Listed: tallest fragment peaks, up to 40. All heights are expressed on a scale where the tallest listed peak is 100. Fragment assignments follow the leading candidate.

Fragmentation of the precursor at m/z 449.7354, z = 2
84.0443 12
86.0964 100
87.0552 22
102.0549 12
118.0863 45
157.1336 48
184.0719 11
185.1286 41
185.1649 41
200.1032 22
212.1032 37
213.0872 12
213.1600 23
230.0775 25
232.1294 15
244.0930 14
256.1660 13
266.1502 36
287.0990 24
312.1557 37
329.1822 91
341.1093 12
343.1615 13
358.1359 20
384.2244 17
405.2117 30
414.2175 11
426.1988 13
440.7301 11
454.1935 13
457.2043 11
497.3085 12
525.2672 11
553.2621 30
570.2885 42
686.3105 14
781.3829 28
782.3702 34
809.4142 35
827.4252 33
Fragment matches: 118.09 (y1 +V) | 232.13 (y2 +N) | 329.18 (y3 +P) | 686.31 (y7) | 213.16 (b2 +VL) | 570.29 (b6) | 781.38 (b8 +PN) | 312.16 (y3-NH3) | 782.37 (y8-NH3) | 553.26 (b6-NH3) | 185.16 (a2) | 440.73 (parent-H2O²⁺) | 212.10 (int. PN) | 230.08 (int. ND) | 244.09 (int. DGA) | 287.10 (int. NDG) | 343.16 (int. LND) | 358.14 (int. NDGA) | 86.10 (imm. L/I) | 87.06 (imm. N)
Peptide call: VLNDGAPNV
Confidence in the match: 90%
Not ruled out: DQNVIPNV [5%]
The fragments do not clearly separate these candidates.
Theoretical neutral mass: 897.4556 Da
Intensity explained: 62%
Bond coverage: 4 of 8
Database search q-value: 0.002
Measured neutral mass: 897.456 Da
Residues whose order the peaks leave open: V1-L2, N3-A6

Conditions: Sample: Homo sapiens. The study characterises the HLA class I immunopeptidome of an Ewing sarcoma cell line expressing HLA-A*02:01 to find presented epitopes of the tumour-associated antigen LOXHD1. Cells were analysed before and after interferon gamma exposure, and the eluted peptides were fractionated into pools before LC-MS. Sample details: run type: fraction series; strain: SK-N-MC expressing HLA-A*02:01; material: cells; health: Ewing sarcoma; treatment: interferon gamma; dose: 100 IU/mL; time: 24 h; extract: HLA class I peptides (bb7.2 immunoprecipitation); fraction: 2. No digest: the peptides were measured without adding a protease. The fragmentation method was HCD, and the measurements were made on Orbitrap Fusion.